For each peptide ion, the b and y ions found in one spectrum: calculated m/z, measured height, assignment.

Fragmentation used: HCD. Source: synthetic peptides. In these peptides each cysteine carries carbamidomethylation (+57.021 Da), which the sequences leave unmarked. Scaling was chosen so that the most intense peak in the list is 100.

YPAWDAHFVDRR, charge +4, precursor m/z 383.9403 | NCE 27
	166.114 23 y2++
	175.119 20 y1
	223.627 1 y3++
	261.123 4 b2
	273.161 3 y4++
	277.152 18 y6+++
	300.831 34 y7+++
	331.220 26 y2
	332.160 1 b3
	339.174 4 y8+++
	346.696 29 y5++
	401.200 7 y9+++
	415.225 19 y6++
	424.879 10 y10+++
	446.247 2 y3
	450.744 69 y7++
	457.230 33 y11+++
	508.257 87 y8++
	545.315 2 y4
	601.297 100 y9++
	633.267 3 b5
	636.815 98 y10++
	692.384 3 y5
	829.443 1 y6

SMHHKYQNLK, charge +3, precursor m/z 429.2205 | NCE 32
	147.113 58 y1
	219.080 10 b2
	247.102 3 b4++
	260.197 18 y2
	311.150 6 b5++
	333.184 3 y5++
	356.139 35 b3
	374.240 17 y3
	392.682 3 b6++
	397.232 14 y6++
	465.761 100 y7++
	493.198 15 b4
	502.298 21 y4
	513.732 15 b8++
	534.291 82 y8++
	570.274 7 b9++
	599.811 12 y9++
	621.293 8 b5
	665.362 64 y5
	793.457 48 y6
	930.516 28 y7
	1026.457 3 b8

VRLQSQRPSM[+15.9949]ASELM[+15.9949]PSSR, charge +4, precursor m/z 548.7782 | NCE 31
	175.119 4 y1
	223.622 12 y4++
	262.151 1 y2
	297.139 3 y5++
	349.183 5 y3
	353.681 2 y6++
	400.549 1 b10+++
	434.759 3 b7++
	446.236 100 y4
	453.238 1 b12+++
	496.253 1 b13+++
	526.802 2 b9++
	593.271 13 y5
	614.271 1 y11++
	635.838 16 b11++
	646.312 1 y17+++
	673.331 1 b18+++
	679.354 12 b12++
	706.355 5 y6
	743.875 90 b13++
	800.417 50 b14++
	835.398 2 y7
	873.935 5 b15++

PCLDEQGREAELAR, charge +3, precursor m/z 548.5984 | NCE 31
	175.119 15 y1
	258.091 26 b2
	280.164 3 y5++
	359.240 3 y3
	371.175 4 b3
	422.735 5 y7++
	451.246 3 y8++
	486.202 4 b4
	488.283 2 y4
	515.275 6 y9++
	579.797 23 y10++
	637.310 38 y11++
	643.278 5 b11++
	688.362 4 y6
	693.852 89 y12++
	773.868 100 y13++
	844.464 3 y7

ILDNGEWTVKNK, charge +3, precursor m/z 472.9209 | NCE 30
	147.113 21 y1
	227.175 27 b2
	261.156 33 y2
	342.202 3 b3
	388.227 8 y6++
	389.251 34 y3
	481.259 24 y8++
	488.319 20 y4
	538.280 46 y9++
	589.367 39 y5
	595.794 100 y10++
	635.825 3 b11++
	652.336 74 y11++
	775.446 55 y6
	904.489 10 y7
	929.436 3 b8
	961.510 24 y8
	1075.553 9 y9
	1190.580 3 y10

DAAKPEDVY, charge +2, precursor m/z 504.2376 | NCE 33
	182.081 100 y1
	187.071 17 b2
	258.108 13 b3
	281.150 3 y2
	386.203 6 b4
	483.256 3 b5
	612.299 7 b6
	622.272 8 y5
	727.326 55 b7
	821.404 4 y7
	826.394 11 b8

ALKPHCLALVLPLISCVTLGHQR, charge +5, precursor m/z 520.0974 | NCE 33
	175.119 40 y1
	185.128 80 b2
	303.178 18 y2
	356.198 11 y6++
	410.729 25 b7++
	440.236 20 y3
	460.919 20 y12+++
	485.748 26 y8++
	497.258 55 y4
	502.789 100 b9++
	529.264 47 y9++
	585.806 38 y10++
	608.865 47 b11++
	610.342 30 y5
	690.874 20 y12++
	707.366 26 b6
	711.390 82 y6
	719.748 23 b20+++
	810.458 27 y7
	1057.521 16 y9
	1216.724 13 b11

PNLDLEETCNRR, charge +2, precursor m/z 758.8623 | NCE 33
	175.119 38 y1
	212.103 49 b2
	325.187 15 b3
	418.196 9 y6++
	440.214 33 b4
	539.259 100 y8++
	596.772 10 y9++
	653.314 16 y10++
	682.341 9 b6
	706.341 7 y5
	710.336 21 y11++
	835.384 7 y6
	1342.606 9 b11

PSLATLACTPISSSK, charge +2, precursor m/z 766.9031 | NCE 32
	147.113 9 y1
	185.092 60 b2
	234.145 12 y2
	298.176 72 b3
	321.177 15 y3
	369.213 56 b4
	408.209 41 y4
	470.261 22 b5
	532.276 3 y10++
	583.345 12 b6
	618.346 80 y6
	654.382 5 b7
	718.377 1 y14++
	719.393 25 y7
	814.413 4 b8
	879.424 56 y8
	915.460 5 b9
	950.461 100 y9
	1063.545 44 y10
	1125.597 3 b11
	1164.593 54 y11
	1235.630 36 y12
	1348.714 10 y13
	1435.746 10 y14

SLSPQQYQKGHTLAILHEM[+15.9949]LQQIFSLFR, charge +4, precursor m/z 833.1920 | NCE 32
	175.119 24 y1
	201.123 100 b2
	288.155 26 b3
	322.187 4 y2
	435.271 8 y3
	490.256 4 b13+++
	519.790 3 y8++
	522.303 17 y4
	627.815 7 b11++
	669.372 44 y5
	678.339 5 b12++
	757.409 18 y19+++
	770.399 9 b14++
	782.456 21 y6
	782.901 13 y12++
	800.107 7 y20+++
	807.418 6 b21+++
	839.443 9 y13++
	895.985 7 y14++
	910.515 28 y7
	931.503 9 y15++
	939.834 6 y23+++
	982.520 7 y24+++
	1003.527 12 b26+++
	1014.871 35 y25+++
	1038.569 33 y17++
	1038.573 33 y8
	1043.882 13 y26+++
	1135.609 10 y19++
	1151.657 11 y9

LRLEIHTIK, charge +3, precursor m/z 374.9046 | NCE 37
	147.113 30 y1
	249.655 6 y4++
	256.663 2 b4++
	260.197 6 y2
	270.192 25 b2
	306.197 8 y5++
	361.245 8 y3
	381.735 10 b6++
	383.277 9 b3
	432.259 5 b7++
	488.801 2 b8++
	498.303 4 y4
	512.319 100 b4
	611.388 1 y5
	625.403 45 b5
	762.462 5 b6

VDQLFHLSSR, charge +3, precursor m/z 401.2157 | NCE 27
	175.119 6 y1
	215.103 17 b2
	231.637 1 y4++
	262.151 5 y2
	300.167 40 y5++
	343.161 4 b3
	349.183 33 y3
	370.690 1 b6++
	373.701 29 y6++
	427.232 1 b7++
	430.243 24 y7++
	456.245 1 b4
	462.267 48 y4
	494.272 16 y8++
	514.264 1 b9++
	551.786 100 y9++
	599.326 57 y5
	603.314 1 b5
	740.373 1 b6
	746.394 48 y6
	859.478 17 y7

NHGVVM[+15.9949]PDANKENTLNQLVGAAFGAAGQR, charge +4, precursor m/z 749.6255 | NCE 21
	175.119 4 y1
	252.109 4 b2
	303.178 4 y2
	327.655 4 b6++
	353.685 13 y7++
	360.199 32 y3
	389.204 5 y8++
	408.199 2 b4
	424.722 4 y9++
	431.236 24 y4
	433.695 3 b8++
	453.233 8 y10++
	469.213 3 b9++
	502.273 22 y5
	502.767 17 y11++
	507.267 4 b5
	508.568 1 b14+++
	526.235 1 b10++
	546.263 3 b15+++
	559.295 99 y6
	584.277 11 b16+++
	590.282 12 b11++
	623.339 3 y13++
	626.964 90 b17+++
	654.303 10 b6
	654.804 3 b12++
	664.658 100 b18+++
	680.360 3 y14++
	697.681 62 b19+++
	706.363 82 y7
	711.825 7 b13++
	716.688 57 b20+++
	740.367 63 b21+++
	751.356 1 b7
	762.349 9 b14++
	764.046 38 b22+++
	777.400 41 y8
	813.069 8 b23+++
	818.891 26 b15++
	832.076 13 b24+++
	848.437 14 y9
	855.755 7 b25+++
	866.383 1 b8
	875.912 11 b16++
	879.434 3 b26+++
	898.442 1 b27+++
	905.459 93 y10
	908.969 1 y18++
	937.420 1 b9
	939.942 57 b17++
	996.484 43 b18++
	1004.527 33 y11
	1046.018 18 b19++
	1051.463 1 b10
	1074.529 11 b20++
	1110.047 11 b21++
	1117.611 3 y12
	1145.566 22 b22++
	1171.596 1 y23++
	1247.611 1 b24++